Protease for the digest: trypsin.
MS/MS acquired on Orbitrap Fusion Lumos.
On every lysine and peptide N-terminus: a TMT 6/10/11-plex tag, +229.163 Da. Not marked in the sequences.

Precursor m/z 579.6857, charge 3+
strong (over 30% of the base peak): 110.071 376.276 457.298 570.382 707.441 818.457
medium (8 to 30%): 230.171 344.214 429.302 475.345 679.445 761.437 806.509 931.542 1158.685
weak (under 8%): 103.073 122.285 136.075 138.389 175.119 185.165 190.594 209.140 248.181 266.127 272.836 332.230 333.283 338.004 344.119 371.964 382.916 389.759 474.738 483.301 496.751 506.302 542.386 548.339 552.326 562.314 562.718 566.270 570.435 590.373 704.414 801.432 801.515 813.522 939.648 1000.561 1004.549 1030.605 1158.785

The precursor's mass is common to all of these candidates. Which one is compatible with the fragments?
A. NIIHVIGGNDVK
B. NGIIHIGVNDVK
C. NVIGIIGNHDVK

Option A. The matched b and y ions number 13 for A, 5 for B and 5 for C.

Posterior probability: 0.99
Ion assignments: 110.071 imm(H), 230.171 cleaved tag, 344.119 internal GGND, 344.214 b1, 376.276 y1, 429.302 a2, 457.298 b2, 475.345 y2, 542.386 a3, 570.382 b3, 590.373 y3, 679.445 a4, 704.414 y4, 707.441 b4, 761.437 y5, 801.432 y6-NH3, 806.509 b5, 818.457 y6, 931.542 y7, 1030.605 y8